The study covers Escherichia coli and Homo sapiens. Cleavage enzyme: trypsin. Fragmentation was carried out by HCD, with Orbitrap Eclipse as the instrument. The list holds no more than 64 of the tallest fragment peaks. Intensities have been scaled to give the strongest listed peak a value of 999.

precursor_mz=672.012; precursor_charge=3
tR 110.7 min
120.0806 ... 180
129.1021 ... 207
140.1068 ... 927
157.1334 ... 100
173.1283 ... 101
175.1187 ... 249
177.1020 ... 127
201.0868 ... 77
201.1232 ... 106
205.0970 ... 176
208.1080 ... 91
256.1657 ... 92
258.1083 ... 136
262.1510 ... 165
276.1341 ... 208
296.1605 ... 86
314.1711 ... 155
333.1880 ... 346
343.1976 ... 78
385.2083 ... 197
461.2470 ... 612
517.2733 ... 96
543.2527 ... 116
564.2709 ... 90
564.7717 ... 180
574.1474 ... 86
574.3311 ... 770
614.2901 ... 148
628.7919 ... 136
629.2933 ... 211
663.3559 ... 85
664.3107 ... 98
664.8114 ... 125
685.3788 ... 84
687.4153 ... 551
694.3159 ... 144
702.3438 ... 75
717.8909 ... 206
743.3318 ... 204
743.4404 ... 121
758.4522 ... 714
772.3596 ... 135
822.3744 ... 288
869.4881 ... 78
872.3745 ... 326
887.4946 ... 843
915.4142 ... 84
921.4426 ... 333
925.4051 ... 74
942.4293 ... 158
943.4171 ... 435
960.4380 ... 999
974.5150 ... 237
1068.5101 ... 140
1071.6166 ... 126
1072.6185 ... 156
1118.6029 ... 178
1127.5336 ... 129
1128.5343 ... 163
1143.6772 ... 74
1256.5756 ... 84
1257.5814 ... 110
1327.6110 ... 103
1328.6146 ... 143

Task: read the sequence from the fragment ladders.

The precursor ion at m/z 672.012 carries charge 3+, so its neutral mass is 2013.014 Da.

y-ion series, C-terminus onward, starting at 19.018 (water plus a proton):
y1 175.1187: +156.1009 = R
y2 262.1510: +87.0323 = S
y3 333.1880: +71.0370 = A
y4 461.2470: +128.0590 = Q
y5 574.3311: +113.0841 = L/I
y6 687.4153: +113.0842 = L/I
y7 758.4522: +71.0369 = A
y8 887.4946: +129.0424 = E
y 1071.6166: +184.1220 = a gap that may be A + L/I (this step gives no order)
Last y ion to whole peptide (MH+): 942.40 = a stretch of undetermined residues

b ladder, read from the N-terminal end, beginning with a proton (1.007):
b 543.2527: +542.2454 = a stretch of undetermined residues
b 614.2901: +71.0374 = A
b 743.3318: +129.0417 = E
b 872.3745: +129.0427 = E
b 943.4171: +71.0426 = A
b 1127.5336: +184.1165 = a gap that may be A + L/I (this step gives no order)
b 1256.5756: +129.0420 = E
b 1327.6110: +71.0354 = A

Reading, N- to C-terminus: {542.2454}AEEA{184.1165}EALLQASR (unresolved stretches are given as masses). Mass does not tell L from I, so L stands for either.

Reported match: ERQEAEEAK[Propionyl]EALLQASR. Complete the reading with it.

- ERQE: calculated 542.245, observed 542.2454
- K[Propionyl]: calculated 184.121, observed 184.1165
Peptide mass: 2013.013 Da (calculated).

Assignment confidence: fairly confident
Annotation: 175.1187 = y1, 262.1510 = y2, 333.1880 = y3, 461.2470 = y4, 574.3311 = y5, 687.4153 = y6, 758.4522 = y7, 887.4946 = y8, 1071.6166 = y9, 543.2527 = b4, 614.2901 = b5, 743.3318 = b6, 872.3745 = b7, 943.4171 = b8, 1127.5336 = b9, 564.2709 = b9++, 1256.5756 = b10, 628.7919 = b10++, 1327.6110 = b11, 664.3107 = b11++, 869.4881 = y8-H2O, 925.4051 = b8-H2O, 915.4142 = a8, 201.0868 = internal-EA, 256.1657 = internal-AK[Propionyl], 258.1083 = internal-QE, 296.1605 = internal-K[Propionyl]E-H2O, 314.1711 = internal-K[Propionyl]E, 385.2083 = internal-EAK[Propionyl], 664.8114 = b11++ isotope, 1072.6185 = y9 isotope, 1128.5343 = b9 isotope, 1257.5814 = b10 isotope, 1328.6146 = b11 isotope